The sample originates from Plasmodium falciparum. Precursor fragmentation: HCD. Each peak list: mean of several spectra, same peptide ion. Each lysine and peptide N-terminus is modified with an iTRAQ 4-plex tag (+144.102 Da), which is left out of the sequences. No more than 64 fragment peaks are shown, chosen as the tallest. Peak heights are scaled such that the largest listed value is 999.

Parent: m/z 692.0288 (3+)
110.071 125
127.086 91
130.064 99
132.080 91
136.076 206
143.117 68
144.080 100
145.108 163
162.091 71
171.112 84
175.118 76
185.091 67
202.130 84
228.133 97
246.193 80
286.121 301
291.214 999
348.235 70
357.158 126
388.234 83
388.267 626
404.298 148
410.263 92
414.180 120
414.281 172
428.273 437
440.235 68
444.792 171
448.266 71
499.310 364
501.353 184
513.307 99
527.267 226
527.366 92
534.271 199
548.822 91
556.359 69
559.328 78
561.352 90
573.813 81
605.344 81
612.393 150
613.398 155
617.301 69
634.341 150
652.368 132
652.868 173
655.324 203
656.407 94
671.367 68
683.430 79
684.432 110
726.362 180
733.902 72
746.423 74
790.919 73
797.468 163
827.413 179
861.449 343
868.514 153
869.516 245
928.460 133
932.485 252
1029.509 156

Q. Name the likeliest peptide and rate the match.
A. IM(ox)EVIDAITTTAQSHQR
Match probability: 99%

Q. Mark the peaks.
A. 861.45 b_6; 932.49 b_7; 527.27 y_4; 655.32 y_5; 534.27 b_3; 726.36 y_6; 827.41 y_7; 145.11 whole tag; 1029.51 y_9; 928.46 y_8; 110.07 imm(H); 175.12 y_1; 746.42 b_5; 440.24 y_3

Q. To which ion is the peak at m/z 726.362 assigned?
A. m/z 726.362 represents y_6, namely the last 6 residues (AQSHQR), charge 1+.

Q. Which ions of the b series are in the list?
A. b3, b5, b6 and b7.

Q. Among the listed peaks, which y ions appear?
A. y1, y3, y4, y5, y6, y7, y8 and y9.